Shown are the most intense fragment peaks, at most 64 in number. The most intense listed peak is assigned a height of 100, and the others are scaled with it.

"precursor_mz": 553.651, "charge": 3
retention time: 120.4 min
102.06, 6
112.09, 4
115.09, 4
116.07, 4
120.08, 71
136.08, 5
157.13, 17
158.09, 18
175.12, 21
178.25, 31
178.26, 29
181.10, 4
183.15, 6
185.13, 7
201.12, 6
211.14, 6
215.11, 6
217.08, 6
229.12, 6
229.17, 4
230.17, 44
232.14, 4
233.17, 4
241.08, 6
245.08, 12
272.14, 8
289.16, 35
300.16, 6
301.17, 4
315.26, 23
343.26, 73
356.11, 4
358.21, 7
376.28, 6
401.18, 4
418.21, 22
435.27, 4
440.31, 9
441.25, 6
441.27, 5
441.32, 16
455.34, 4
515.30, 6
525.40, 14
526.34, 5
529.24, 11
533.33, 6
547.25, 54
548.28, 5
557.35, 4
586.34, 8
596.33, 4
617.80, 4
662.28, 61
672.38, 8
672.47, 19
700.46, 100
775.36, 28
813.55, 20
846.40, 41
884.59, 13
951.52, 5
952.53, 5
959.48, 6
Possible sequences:
  [TMT6plex]-IPLFLALDEEGGR, probability 0.99
Chemical formula: C73[13C]4H124N17[15N]O22; Calculated mass: 1657.9242 Da; Observed mass: 1657.931 Da
Peak assignments: imm. E at 102.06; imm. R-NH3 at 112.09; imm. F at 120.08; int(LA-CO) at 157.13; y1-NH3+ at 158.09; y1+ at 175.12; int(PL-CO) at 183.15; int(LA) at 185.13; int(LD-CO) at 201.12; int(PL) at 211.14; y2-NH3+ at 215.11; int(DE-CO) at 217.08; int(LD) at 229.12; intact tag at 230.17; y2+ at 232.14; int(DE) at 245.08; y3-NH3+ at 272.14; y3+ at 289.16; int(ALD) at 300.16; a1+ at 315.26; b1+ at 343.26; int(PLF) at 358.21; y4-NH3+ at 401.18; y4+ at 418.21; b2+ at 440.31; a3+ at 525.40; y5-H2O+ at 529.24; y5+ at 547.25; y6+ at 662.28; a4+ at 672.47; b4+ at 700.46; y7+ at 775.36; b5+ at 813.55; y8+ at 846.40; b6+ at 884.59; y9+ at 959.48

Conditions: Sample: Desulfitobacterium hafniense DCB-2. Conditions of this sample: strain: DCB-2; material: cells; extract: OFF-Gel peptide fraction; fraction: 01. Proteins were cut into peptides with trypsin. Note that the data were acquired on Orbitrap Fusion Lumos with HCD fragmentation.